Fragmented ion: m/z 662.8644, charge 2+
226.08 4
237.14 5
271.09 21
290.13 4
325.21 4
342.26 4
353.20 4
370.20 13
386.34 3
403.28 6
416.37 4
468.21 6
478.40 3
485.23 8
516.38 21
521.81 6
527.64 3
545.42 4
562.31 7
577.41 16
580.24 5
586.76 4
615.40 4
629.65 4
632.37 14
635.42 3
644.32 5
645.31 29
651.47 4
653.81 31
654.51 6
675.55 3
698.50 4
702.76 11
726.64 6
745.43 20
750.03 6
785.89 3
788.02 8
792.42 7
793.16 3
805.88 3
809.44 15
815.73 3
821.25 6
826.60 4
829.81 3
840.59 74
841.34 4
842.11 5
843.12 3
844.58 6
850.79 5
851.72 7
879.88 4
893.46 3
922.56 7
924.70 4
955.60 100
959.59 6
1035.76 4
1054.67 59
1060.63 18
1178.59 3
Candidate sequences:
1. GNVVDPNILIDR	99%
Calculated monoisotopic mass: 1323.7147 Da
Error: -0.3 ppm
Species: Staphylococcus aureus
Measured neutral mass: 1323.714 Da
Explained peaks:
- 271.09: b3
- 290.13: y2
- 342.26: a4
- 353.20: b4-NH3
- 370.20: b4
- 386.34: y3-NH3
- 403.28: y3
- 468.21: b5-NH3
- 478.40: y8²⁺
- 485.23: b5
- 516.38: y4
- 577.41: y10²⁺
- 653.81: parent-H2O²⁺
- 792.42: b8-NH3
- 809.44: b8
- 840.59: y7
- 922.56: b9
- 955.60: y8
- 1035.76: b10
- 1054.67: y9

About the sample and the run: This sample is of Staphylococcus aureus subsp. aureus str. Newman origin. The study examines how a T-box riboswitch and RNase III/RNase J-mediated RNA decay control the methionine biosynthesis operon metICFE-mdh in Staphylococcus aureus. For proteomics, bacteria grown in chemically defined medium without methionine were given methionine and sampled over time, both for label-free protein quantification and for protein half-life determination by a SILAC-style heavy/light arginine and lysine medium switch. Peptides were produced with trypsin as the protease. Fragmentation type: CID. The fragment scans are low resolution (about ±0.5 m/z).